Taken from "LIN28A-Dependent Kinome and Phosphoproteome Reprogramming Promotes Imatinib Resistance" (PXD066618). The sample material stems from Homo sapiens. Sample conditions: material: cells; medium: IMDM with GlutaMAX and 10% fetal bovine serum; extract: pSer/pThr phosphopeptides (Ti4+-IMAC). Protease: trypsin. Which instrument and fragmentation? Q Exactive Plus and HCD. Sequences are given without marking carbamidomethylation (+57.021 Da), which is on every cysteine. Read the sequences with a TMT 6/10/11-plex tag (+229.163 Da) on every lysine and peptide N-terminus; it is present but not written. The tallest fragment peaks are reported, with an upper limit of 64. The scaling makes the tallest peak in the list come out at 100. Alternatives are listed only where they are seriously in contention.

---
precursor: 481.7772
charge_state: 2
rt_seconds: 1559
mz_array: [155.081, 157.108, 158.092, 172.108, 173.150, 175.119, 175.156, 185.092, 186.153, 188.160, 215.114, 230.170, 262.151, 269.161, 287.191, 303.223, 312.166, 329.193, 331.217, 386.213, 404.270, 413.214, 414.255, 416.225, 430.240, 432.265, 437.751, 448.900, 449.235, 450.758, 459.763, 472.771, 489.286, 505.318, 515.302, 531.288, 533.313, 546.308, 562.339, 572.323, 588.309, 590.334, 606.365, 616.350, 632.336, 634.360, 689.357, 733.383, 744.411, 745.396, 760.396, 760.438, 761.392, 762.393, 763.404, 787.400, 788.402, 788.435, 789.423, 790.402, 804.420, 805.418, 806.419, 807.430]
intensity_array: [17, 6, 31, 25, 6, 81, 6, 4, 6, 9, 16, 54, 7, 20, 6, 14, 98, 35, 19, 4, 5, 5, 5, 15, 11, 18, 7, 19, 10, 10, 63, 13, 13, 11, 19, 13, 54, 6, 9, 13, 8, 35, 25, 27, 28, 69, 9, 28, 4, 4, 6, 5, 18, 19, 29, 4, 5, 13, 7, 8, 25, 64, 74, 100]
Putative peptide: TTTTPGR, probability 99%
Modifications: only the fixed ones
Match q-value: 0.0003
Protein's organism: Homo sapiens
Neutral mass: 961.540 Da
Residues the ladder does not order: P5-G6
Annotated peaks: 175.119 is y1, 329.193 is y3, 430.240 is y4, 531.288 is y5, 632.336 is y6, 331.217 is b1, 432.265 is b2, 533.313 is b3, 634.360 is b4, 788.435 is b6, 157.108 is y1-H2O, 158.092 is y1-NH3, 215.114 is y2-NH3, 312.166 is y3-NH3, 413.214 is y4-NH3, 414.255 is b2-H2O, 515.302 is b3-H2O, 616.350 is b4-H2O, 303.223 is a1, 404.270 is a2, 505.318 is a3, 606.365 is a4, 760.438 is a6, 472.771 is parent-H2O^2+, 155.081 is internal PG, 230.170 is cleaved tag